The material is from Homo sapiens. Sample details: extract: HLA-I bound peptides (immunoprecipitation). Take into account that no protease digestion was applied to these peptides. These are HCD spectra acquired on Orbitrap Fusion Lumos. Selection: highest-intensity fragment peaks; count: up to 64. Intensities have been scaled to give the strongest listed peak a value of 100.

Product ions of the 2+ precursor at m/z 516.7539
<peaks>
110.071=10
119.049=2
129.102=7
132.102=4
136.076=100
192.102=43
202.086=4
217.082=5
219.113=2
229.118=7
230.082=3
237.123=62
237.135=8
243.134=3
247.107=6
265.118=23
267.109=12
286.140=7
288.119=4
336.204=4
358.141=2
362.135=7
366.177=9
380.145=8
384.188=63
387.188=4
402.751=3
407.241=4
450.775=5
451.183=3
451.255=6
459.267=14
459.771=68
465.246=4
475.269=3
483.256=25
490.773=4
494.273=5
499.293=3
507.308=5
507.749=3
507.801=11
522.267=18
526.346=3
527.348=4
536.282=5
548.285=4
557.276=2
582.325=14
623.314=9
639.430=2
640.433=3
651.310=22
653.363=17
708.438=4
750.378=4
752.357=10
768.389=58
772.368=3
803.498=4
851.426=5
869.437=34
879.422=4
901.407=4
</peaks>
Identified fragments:
imm. Y	136.076
y3	384.188
a2	237.123
y7	768.389
y8	869.437
y4	483.256
b2	265.118
y6	653.363
y5	582.325
int. HE	267.109
imm. H	110.071
y3-18	366.177
b3	380.145
int. VH	237.135
y2-18	229.118
int. DAV	286.140
b3-18	362.135
b2-18	247.107
int. TD	217.082
y8-18	851.426
y7-18	750.378
int. AVVH	407.241
y4-18	465.246
int. TDA	288.119
int. VVH	336.204
int. TDAV	387.188
b4	451.183
parent-18^2	507.749
Best match: YTDAVVHEV
How sure: confident, 99%
Lower-ranked matches: none close
Formula: C46H69N11O16
Calculated mass: 1031.4924 Da
Mass error: +0.8 ppm
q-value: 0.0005
Measured neutral mass: 1031.493 Da